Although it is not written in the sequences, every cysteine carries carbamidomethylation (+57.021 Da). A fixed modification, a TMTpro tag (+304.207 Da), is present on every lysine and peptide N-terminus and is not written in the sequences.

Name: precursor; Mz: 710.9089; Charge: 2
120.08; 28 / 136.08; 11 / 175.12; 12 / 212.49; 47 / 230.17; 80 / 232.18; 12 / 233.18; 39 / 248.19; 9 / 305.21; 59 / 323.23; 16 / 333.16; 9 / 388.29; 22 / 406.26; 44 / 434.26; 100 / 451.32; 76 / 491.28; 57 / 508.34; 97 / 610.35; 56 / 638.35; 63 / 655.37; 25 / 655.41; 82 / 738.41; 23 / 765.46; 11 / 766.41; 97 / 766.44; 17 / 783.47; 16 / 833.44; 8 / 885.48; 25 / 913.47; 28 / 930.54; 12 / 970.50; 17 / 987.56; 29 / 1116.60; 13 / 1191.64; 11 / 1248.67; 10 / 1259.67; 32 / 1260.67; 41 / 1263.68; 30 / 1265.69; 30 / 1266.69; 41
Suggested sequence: EGFQFGK
Confidence: firm, 99%
PTMs: only the fixed ones; Calculated mass: 1419.8007 Da; Mass error: +1.8 ppm; Source protein: E3 SUMO-protein ligase RanBP2 (Ranbp2, A0A8I5YC36); Measured neutral mass: 1419.803 Da
Assigned peaks:
120.08; 28 (immonium F) / 136.08; 11 (?) / 175.12; 12 (?) / 212.49; 47 (?) / 230.17; 80 (?) / 232.18; 12 (?) / 233.18; 39 (?) / 248.19; 9 (?) / 305.21; 59 (cleaved tag) / 323.23; 16 (?) / 333.16; 9 (int(GFQ)) / 388.29; 22 (?) / 406.26; 44 (a1) / 434.26; 100 (b1) / 451.32; 76 (y1) / 491.28; 57 (b2) / 508.34; 97 (y2) / 610.35; 56 (a3) / 638.35; 63 (b3) / 655.37; 25 (?) / 655.41; 82 (y3) / 738.41; 23 (a4) / 765.46; 11 (y4-H2O) / 766.41; 97 (b4) / 766.44; 17 (y4-NH3) / 783.47; 16 (y4) / 833.44; 8 (?) / 885.48; 25 (a5) / 913.47; 28 (b5) / 930.54; 12 (y5) / 970.50; 17 (b6) / 987.56; 29 (y6) / 1116.60; 13 (?) / 1191.64; 11 (?) / 1248.67; 10 (?) / 1259.67; 32 (?) / 1260.67; 41 (?) / 1263.68; 30 (?) / 1265.69; 30 (?) / 1266.69; 41 (?)

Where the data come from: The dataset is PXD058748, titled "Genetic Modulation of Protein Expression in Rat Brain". The biological material was derived from Rattus norvegicus. Proteolytic enzyme: trypsin. Fragmentation was carried out by HCD, with Orbitrap Fusion as the instrument.